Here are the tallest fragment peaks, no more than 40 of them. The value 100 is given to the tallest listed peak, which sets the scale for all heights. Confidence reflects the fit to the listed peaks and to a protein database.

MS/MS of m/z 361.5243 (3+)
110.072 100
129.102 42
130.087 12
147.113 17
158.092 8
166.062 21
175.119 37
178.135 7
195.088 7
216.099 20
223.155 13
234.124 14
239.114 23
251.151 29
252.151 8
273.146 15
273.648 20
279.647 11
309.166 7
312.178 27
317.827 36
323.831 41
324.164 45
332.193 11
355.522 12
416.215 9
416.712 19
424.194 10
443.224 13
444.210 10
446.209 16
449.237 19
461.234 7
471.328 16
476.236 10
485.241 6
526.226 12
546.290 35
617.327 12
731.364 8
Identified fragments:
| m/z | ion |
|---|---|
| 175.119 | y1 +R |
| 312.178 | y2 +H |
| 449.237 | y3 +H |
| 546.290 | y4 +P |
| 273.648 | y4(2+) |
| 617.327 | y5 +A |
| 309.166 | y5(2+) |
| 731.364 | y6 +N |
| 416.712 | y7(2+) +T |
| 485.241 | y8(2+) +H |
| 323.831 | y8(3+) |
| 251.151 | b2 +LH |
| 158.092 | y1-17 |
| 476.236 | y8-18(2+) |
| 223.155 | a2 |
| 355.522 | prec-18(3+) |
| 216.099 | int(TN) |
| 239.114 | int(HT) |
| 424.194 | int(HTNA) |
| 110.072 | imm H |
| 324.164 | y8(3+) M+1 |
Peptide matches:
- LHTNAPHHR (0.99)
Formula: C46H71N19O12
Share of listed intensity explained: 64%
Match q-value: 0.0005
Organism: Burkholderia thailandensis
Neutral mass: 1081.551 Da

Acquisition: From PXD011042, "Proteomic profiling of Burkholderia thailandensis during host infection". Organisms in this study: Homo sapiens and Burkholderia thailandensis. The study applies BONCAT labelling (azidonorleucine incorporated through an engineered methionyl-tRNA synthetase, then biotin click chemistry and streptavidin enrichment) to Burkholderia thailandensis. It profiles the bacterial proteome during infection of A549 human lung epithelial cells and compares it with bacterial monoculture in LB. Input lysates and enriched eluates were analysed, with three biological replicates per condition for the quantitative comparison. Recorded for this sample: extract: total lysate (input); fraction: gel band 9. Proteins were subjected to digestion with trypsin. Instrument = Q Exactive.